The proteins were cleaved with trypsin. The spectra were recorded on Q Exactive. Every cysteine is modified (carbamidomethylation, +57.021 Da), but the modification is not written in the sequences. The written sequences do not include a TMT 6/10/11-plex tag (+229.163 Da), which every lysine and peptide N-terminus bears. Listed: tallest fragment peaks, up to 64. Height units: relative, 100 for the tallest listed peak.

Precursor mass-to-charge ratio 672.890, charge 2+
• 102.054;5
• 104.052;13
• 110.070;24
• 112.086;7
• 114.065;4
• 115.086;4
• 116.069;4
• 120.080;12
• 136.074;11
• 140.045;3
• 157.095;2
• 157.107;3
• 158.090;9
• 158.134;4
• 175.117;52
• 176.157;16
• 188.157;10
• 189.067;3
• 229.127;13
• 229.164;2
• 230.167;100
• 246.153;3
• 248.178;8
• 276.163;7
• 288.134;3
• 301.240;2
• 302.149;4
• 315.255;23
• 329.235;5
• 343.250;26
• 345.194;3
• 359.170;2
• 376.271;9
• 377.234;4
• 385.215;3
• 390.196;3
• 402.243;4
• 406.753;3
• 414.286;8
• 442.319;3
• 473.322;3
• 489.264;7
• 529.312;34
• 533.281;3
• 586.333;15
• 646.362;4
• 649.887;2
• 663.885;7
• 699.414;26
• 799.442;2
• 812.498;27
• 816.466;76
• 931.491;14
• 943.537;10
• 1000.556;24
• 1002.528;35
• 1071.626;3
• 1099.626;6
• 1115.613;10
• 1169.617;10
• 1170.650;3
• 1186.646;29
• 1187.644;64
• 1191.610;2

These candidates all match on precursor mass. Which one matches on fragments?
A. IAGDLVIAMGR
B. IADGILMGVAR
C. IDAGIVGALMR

B.

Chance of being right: 0.90
Peak labels: {"104.052": "imm M", "112.086": "imm R-NH3", "157.095": "int(GV)", "157.107": "y1-H2O", "158.090": "y1-NH3", "175.117": "y1", "189.067": "int(MG)", "229.127": "y2-NH3", "230.167": "tag ion", "246.153": "y2", "288.134": "int(MGV)", "302.149": "int(LMG)", "315.255": "a1", "343.250": "b1", "359.170": "int(MGVA)", "385.215": "y4-NH3", "402.243": "y4", "414.286": "b2", "529.312": "b3", "533.281": "y5", "586.333": "b4", "646.362": "y6", "663.885": "precursor-H2O++", "699.414": "b5", "799.442": "y8-NH3", "812.498": "b6", "816.466": "y8", "931.491": "y9", "943.537": "b7", "1000.556": "b8", "1002.528": "y10", "1071.626": "a9", "1099.626": "b9"}